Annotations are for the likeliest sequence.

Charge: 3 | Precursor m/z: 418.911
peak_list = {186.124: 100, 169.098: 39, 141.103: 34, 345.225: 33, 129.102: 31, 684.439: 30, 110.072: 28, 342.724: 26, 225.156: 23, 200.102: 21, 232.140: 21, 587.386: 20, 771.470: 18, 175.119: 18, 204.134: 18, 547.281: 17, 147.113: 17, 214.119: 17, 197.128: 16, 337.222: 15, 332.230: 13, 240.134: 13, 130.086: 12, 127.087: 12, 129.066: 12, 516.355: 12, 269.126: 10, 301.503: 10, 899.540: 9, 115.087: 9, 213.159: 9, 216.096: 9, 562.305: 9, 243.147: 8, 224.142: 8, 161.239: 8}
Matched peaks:
a2: 186.124
y1-H2O: 129.102
y6: 684.439
y6++: 342.724
internal AAG: 200.102
y5: 587.386
y7: 771.470
y1: 147.113
b2: 214.119
y2: 332.230
internal PAA: 240.134
y1-NH3: 130.086
y4: 516.355
y9: 899.540
internal GAS: 216.096
Leading candidate: NVAAGASPAALK(+57.02)K
Assignment confidence: 75%
Precursor neutral mass: 1253.711 Da

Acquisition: The sample derives from Streptomyces peucetius subsp. caesius. Proteins were subjected to digestion with trypsin. Instrument = Q Exactive HF; fragmentation = HCD.